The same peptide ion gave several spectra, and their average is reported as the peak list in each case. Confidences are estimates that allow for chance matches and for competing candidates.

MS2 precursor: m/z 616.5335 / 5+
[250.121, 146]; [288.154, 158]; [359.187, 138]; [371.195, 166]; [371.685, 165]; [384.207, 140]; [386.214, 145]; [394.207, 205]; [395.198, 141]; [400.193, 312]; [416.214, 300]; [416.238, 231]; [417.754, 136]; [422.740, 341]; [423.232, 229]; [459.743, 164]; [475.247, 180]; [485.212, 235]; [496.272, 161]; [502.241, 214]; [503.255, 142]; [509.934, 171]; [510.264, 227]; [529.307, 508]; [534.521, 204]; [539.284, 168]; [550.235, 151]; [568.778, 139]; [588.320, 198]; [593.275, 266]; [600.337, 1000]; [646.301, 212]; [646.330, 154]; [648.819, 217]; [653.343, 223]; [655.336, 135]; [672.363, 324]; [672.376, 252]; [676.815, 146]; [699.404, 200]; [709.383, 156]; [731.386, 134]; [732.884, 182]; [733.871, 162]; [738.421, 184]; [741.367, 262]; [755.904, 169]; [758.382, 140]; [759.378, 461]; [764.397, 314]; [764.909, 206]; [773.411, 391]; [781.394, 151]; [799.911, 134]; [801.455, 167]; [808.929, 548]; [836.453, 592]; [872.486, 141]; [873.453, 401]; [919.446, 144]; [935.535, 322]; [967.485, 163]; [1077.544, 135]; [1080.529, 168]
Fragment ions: 600.337: y6; 836.453: y8; 808.929: y15++; 529.307: y5; 759.378: b7; 773.411: y14++; 935.535: y9; 764.397: y14-H2O++; 416.214: y4; 741.367: b7-H2O; 672.376: y13++; 485.212: b4-NH3; 510.264: b9++; 502.241: b4; 764.909: y14-NH3++; 699.404: y7; 588.320: b11++; 371.195: b7-H2O++; 371.685: b7-NH3++; 459.743: y9-NH3++; 288.154: SSL internal; 395.198: HLSG internal; 872.486: b8; 758.382: b15-H2O++; 359.187: SSLA internal; 731.386: a7; 799.911: y15-H2O++
Likeliest peptide: LNHHLSGLFGVSSLAW(ox)TGHLVHVAIPGSR (99%)
PTMs: oxidation on W16 | Calculated mass: 3077.6312 Da | Bonds covered: 14 of 28

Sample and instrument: The biological material was derived from Zea mays. The spectra were recorded with CID fragmentation.